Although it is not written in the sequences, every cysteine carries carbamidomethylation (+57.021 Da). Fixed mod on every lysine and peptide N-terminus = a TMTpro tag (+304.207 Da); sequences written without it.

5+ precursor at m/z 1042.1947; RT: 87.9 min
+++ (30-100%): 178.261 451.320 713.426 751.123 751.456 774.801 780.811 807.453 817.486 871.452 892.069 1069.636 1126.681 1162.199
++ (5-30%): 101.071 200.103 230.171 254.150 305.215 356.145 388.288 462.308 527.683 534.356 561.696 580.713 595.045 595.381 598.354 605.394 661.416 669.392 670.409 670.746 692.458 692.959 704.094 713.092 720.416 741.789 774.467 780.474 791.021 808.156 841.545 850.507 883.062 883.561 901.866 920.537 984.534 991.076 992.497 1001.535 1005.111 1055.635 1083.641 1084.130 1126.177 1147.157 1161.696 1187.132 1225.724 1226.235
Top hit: KQSKPVTTPEEIAQVATISANGDKDIGNIISDAM[+15.9949]K
Conf.: 90%
PTMs: oxidation on M34
Calculated monoisotopic mass: 5205.9238 Da
Explained intensity: 79%
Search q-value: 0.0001
Protein: 60 kDa heat shock protein, mitochondrial (Hspd1, P63038)
Species: Mus musculus
Identified fragments:
  451.320 y1+
  598.354 y2+
  669.392 y3+
  871.452 y5+
  984.534 y6+
  1187.132 y17++
  692.959 b4++
  462.308 b4+++
  791.021 b6++
  527.683 b6+++
  841.545 b7++
  892.069 b8++
  595.045 b8+++
  1005.111 b10++
  670.409 b10+++
  1069.636 b11++
  713.426 b11+++
  1126.177 b12++
  751.123 b12+++
  1161.696 b13++
  774.801 b13+++
  1225.724 b14++
  817.486 b14+++
  850.507 b15+++
  534.356 y2-CH4SO+
  605.394 y3-CH4SO+
  720.416 y4-CH4SO+
  807.453 y5-CH4SO+
  920.537 y6-CH4SO+
  883.062 b8-H2O++
  883.561 b8-NH3++
  200.103 int. AQ
  356.145 int. PEE
  661.416 int. KDI
  101.071 imm Q
  305.215 tag ion
  595.381 b8+++ isotope
  670.746 b10+++ isotope
  751.456 b12+++ isotope
  1126.681 b12++ isotope
  1162.199 b13++ isotope
  1226.235 b14++ isotope

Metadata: Biological source: Mus musculus. Recorded for this sample: material: heart. Proteolysis: trypsin. Mass spectrometer Orbitrap Fusion Lumos, fragmentation HCD.